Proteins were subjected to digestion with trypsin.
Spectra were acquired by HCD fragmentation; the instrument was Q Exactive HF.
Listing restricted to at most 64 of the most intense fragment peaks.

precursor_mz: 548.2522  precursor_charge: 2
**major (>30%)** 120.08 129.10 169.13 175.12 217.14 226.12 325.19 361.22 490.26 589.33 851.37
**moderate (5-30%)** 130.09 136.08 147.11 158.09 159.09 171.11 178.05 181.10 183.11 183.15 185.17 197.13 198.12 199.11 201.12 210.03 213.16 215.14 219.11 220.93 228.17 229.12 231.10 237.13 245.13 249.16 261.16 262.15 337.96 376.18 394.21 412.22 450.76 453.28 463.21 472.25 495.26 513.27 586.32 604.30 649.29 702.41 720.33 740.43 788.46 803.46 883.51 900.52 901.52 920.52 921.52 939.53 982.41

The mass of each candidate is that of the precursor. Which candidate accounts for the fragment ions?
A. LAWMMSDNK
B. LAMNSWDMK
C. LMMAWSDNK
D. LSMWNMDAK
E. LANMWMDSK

C, which is LMMAWSDNK. The counts of b and y ions that match are 6 for A, 2 for B, 8 for C, 3 for D and 2 for E.

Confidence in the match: near certain
Annotation: y1-H2O (129.10), y1-NH3 (130.09), y1 (147.11), immonium W (159.09), a2 (217.14), b2 (245.13), y2 (261.16), y3 (376.18), y4 (463.21), y5 (649.29), y7 (851.37), y8 (982.41)